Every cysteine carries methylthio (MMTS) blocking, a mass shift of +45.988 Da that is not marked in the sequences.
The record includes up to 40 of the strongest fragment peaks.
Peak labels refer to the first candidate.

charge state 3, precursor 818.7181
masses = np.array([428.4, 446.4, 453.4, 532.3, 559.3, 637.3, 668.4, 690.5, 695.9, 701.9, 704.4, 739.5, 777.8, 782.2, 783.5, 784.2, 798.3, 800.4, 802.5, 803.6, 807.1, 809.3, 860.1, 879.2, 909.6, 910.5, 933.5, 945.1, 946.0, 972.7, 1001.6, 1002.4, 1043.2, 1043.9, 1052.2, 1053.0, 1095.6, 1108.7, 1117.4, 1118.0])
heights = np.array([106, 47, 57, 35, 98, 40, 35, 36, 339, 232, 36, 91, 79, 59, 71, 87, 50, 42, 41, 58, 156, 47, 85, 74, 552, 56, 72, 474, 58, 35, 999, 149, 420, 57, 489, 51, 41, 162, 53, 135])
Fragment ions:
637.3 y_6
972.7 y_17^2
1095.6 y_19^2 +MD
782.2 b_6
879.2 b_7 +P
860.1 b_14^2
909.6 b_15^2 +V
945.1 b_16^2 +A
1001.6 b_17^2 +L
1052.2 b_18^2 +T
701.9 b_18^3
1118.0 b_19^2 +M
1043.2 b_18-18^2
1108.7 b_19-18^2
Sequence: TYMDRDPNNLHFTLVALTMDS (near certain, 99%)
Calculated mass: 2453.1355 Da; Precursor error: -1.2 ppm; Share of listed intensity explained: 65%; Cleavages seen: 10 of 20; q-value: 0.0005; Protein: Ubiquitin carboxyl-terminal hydrolase (BEMITA_LOCUS9806, A0A9P0C5Y3); Residues: 207-227; Taxon: Bemisia tabaci; Observed mass: 2453.132 Da; Order not shown by the fragments: T1-Y2, M3-D4, R5-D6, N8-L14, D20-S21

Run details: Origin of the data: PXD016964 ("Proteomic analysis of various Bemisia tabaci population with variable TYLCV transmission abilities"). The sample under study is from Bemisia tabaci. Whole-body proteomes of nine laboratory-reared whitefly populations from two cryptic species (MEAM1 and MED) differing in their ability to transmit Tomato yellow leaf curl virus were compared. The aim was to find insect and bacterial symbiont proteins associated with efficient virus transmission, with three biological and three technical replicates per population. Experimental condition: material: whole adult insects; medium: cotton seedlings. The digest was prepared with trypsin. Instrument of acquisition: LTQ Orbitrap Velos. Low-resolution MS/MS; allow 0.5 m/z on fragment masses.